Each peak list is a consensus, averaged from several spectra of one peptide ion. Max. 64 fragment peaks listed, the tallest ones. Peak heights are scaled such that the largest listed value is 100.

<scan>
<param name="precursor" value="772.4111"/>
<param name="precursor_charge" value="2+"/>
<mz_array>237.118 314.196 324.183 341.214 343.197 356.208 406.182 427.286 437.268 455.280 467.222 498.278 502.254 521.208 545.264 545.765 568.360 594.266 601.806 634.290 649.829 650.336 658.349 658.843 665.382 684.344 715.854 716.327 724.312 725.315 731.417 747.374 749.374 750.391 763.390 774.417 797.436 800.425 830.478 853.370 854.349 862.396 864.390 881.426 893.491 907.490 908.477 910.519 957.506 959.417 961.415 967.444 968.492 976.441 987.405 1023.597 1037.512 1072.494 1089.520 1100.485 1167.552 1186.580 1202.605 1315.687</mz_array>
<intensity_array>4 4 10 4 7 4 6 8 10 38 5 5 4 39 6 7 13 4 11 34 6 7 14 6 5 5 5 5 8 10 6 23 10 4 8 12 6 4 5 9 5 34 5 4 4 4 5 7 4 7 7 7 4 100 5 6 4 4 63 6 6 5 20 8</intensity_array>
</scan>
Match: EVILLNDLIDC(cam)AR
Assignment confidence: 99%
Theoretical neutral mass: 1542.8076 Da
Intensity explained: 73%
Residues the ladder does not order: E1-V2, C11-R13
What each peak is: y3 (406.182); y4 (521.208); y5 (634.290); y6 (747.374); y7 (862.396); y8 (976.441); y9 (1089.520); y9^2 (545.264); y10 (1202.605); y10^2 (601.806); y11 (1315.687); y11^2 (658.349); b4 (455.280); b5 (568.360); b7 (797.436); b8 (910.519); b9 (1023.597); y8-NH3 (959.417); y9-NH3 (1072.494); y11-NH3^2 (649.829); b3-H2O (324.183); b4-H2O (437.268); b6-NH3 (665.382); b8-NH3 (893.491); a4 (427.286); parent-H2O^2 (763.390); internal LLN (341.214); y9^2 M+1 (545.765); y11-NH3^2 M+1 (650.336); y11^2 M+1 (658.843)

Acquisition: Sample origin: Zea mays. The fragmentation method was CID.